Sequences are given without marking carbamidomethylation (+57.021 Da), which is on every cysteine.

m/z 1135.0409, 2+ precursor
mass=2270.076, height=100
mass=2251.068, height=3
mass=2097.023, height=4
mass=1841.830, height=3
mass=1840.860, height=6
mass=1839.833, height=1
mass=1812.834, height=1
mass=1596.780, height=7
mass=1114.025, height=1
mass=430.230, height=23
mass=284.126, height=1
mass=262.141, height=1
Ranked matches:
- GDWSVGAPGGVQEITYTVPADK plus a sodium ion in place of a proton (+21.982 Da), site not determined 40%
Precursor neutral mass: 2268.067 Da
Assigned peaks:
mass=2270.076, height=100 unknown
mass=2251.068, height=3 unknown
mass=2097.023, height=4 y20
mass=1841.830, height=3 unknown
mass=1840.860, height=6 unknown
mass=1839.833, height=1 b18
mass=1812.834, height=1 unknown
mass=1596.780, height=7 y15
mass=1114.025, height=1 unknown
mass=430.230, height=23 y4
mass=284.126, height=1 internal-PAD
mass=262.141, height=1 y2

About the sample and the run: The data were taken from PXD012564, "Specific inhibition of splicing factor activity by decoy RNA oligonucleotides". Derived from Homo sapiens. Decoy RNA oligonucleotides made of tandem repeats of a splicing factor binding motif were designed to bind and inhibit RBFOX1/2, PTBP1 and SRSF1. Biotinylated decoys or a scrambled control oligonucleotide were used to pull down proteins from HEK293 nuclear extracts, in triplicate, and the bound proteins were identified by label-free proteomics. Enzyme: trypsin. Recorded on Q Exactive. Note that fragments of known charge are reported as if singly charged.